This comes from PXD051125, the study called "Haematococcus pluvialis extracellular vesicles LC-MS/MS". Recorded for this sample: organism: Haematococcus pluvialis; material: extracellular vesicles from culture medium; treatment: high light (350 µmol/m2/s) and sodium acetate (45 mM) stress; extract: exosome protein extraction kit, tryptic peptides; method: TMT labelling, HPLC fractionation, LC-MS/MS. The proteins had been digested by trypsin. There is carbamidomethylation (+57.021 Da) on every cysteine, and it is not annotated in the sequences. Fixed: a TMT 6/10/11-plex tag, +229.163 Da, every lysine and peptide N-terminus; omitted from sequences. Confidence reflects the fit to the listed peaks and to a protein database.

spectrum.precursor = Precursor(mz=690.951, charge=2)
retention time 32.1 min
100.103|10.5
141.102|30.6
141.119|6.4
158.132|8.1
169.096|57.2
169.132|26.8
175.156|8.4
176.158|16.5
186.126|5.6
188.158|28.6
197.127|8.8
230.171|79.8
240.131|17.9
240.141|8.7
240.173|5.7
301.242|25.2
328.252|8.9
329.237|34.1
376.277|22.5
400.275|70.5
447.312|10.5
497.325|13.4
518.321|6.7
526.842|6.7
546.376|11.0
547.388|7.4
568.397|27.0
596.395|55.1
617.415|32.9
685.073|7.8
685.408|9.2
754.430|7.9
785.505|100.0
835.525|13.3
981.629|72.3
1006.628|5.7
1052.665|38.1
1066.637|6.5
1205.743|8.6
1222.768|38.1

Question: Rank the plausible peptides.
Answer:
- VAPVPAAVAK	confident, 99%

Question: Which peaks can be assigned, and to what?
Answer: 141.102 = int AP-CO | 169.096 = int AP | 169.132 = int PV-CO | 197.127 = int PV | 230.171 = tag ion | 301.242 = a1 | 329.237 = b1 | 376.277 = y1 | 400.275 = b2 | 447.312 = y2 | 497.325 = b3 | 518.321 = y9-NH3²⁺ | 526.842 = y9²⁺ | 546.376 = y3 | 568.397 = a4 | 596.395 = b4 | 617.415 = y4 | 785.505 = y6 | 835.525 = b7 | 981.629 = y8 | 1052.665 = y9

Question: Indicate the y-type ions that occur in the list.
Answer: y1, y2, y3, y4, y6, y8 and y9.

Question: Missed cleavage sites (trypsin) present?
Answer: No.

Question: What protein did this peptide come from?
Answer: 60S ribosomal protein L7a (HaLaN_19324, A0A699ZIX3, Haematococcus lacustris), residues 7 to 16.